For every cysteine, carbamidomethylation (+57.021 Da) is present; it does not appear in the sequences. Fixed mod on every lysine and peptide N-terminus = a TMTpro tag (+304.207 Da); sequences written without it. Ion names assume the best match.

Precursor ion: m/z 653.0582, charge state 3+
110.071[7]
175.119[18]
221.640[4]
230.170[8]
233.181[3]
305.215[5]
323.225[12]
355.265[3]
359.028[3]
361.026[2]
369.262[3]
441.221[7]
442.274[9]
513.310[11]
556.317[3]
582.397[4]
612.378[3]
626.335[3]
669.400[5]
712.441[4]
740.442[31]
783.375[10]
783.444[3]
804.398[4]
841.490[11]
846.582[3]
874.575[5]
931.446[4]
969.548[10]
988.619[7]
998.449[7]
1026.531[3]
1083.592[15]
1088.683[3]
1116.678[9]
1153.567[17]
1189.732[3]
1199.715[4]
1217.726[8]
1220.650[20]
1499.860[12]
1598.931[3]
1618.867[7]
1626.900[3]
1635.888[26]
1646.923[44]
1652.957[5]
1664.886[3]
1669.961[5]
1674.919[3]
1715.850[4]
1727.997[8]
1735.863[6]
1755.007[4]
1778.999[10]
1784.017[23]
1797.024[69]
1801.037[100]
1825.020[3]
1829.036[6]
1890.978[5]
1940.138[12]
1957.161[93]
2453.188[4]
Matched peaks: {"y1 +R": 175.119, "y7": 740.442, "y8 +T": 841.490, "y9 +Q": 969.548, "y10 +N": 1083.592, "y11 +H": 1220.650, "b1++ +K": 369.262, "b2 +H": 874.575, "b3 +N": 988.619, "b4 +Q": 1116.678, "b5 +T": 1217.726, "b8 +PGQ": 1499.860, "b9 +V": 1598.931, "b10 +A": 1669.961, "b5-H2O": 1199.715, "a2": 846.582, "a4": 1088.683, "a5": 1189.732, "parent": 1957.161, "imm H": 110.071, "tag ion": 305.215}
Peptide call: KHNQTPGQVALR
Estimated probability: 99%
Next best: none in contention
Modifications: only the fixed ones
Monoisotopic mass: 1956.1514 Da
Precursor mass error: +0.7 ppm
Bond coverage: 9 of 11
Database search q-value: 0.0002
Neutral mass: 1956.153 Da
Residues the ladder does not order: P6-Q8

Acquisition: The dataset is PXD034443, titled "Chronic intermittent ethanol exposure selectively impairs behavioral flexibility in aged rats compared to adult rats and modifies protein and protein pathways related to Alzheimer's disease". The sample analysed here came from Rattus norvegicus. The sample: material: hippocampus; time: young adult (8 weeks old at start); tmt mix: ethanol gavage and water gavage rats; fraction: 12. Protease for the digest: trypsin. For these measurements the instrument was Q Exactive HF.